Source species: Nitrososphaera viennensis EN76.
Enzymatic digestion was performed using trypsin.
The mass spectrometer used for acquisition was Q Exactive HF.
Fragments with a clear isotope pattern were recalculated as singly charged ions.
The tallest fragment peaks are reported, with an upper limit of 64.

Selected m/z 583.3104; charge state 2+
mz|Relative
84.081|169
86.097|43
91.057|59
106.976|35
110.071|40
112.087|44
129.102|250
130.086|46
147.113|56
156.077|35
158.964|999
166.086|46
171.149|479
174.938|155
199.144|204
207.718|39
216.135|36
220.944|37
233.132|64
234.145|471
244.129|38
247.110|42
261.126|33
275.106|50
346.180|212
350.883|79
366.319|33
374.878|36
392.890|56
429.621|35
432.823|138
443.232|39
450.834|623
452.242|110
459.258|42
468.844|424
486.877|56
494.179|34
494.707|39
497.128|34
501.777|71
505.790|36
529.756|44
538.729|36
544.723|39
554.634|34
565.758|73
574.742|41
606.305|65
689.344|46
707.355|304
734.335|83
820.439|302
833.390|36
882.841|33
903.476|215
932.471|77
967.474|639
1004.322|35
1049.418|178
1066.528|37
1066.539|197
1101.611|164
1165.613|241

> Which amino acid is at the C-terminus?
Lysine [K].

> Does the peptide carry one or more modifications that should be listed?
Yes, as follows: oxidation on M3.

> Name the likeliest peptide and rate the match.
VVM[+15.9949]LTEKDSK
Est. probability: 99%

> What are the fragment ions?
y8 = 967.474, a2 = 171.149, y2 = 234.145, y6 = 707.355, y7 = 820.439, y1-H2O = 129.102, parent = 1165.613, y8-CH4SO = 903.476, b3 = 346.180, b2 = 199.144, y9 = 1066.539, Imm-K-NH3 = 84.081, b8 = 932.471, y5 = 606.305, y1 = 147.113, y1-NH3 = 130.086, b6 = 689.344, Imm-L/I = 86.097, b4 = 459.258, y2-H2O = 216.135

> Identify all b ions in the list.
b2, b3, b4, b6 and b8.

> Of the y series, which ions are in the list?
y1, y2, y5, y6, y7, y8 and y9.

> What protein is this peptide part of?
Putative PQQ dependent glucose 1-dehydrogenase (NVIE_023630, A0A060HMB7), residues 142 to 151.

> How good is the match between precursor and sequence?
The calculated m/z is 583.3103, so the error is +0.2 ppm.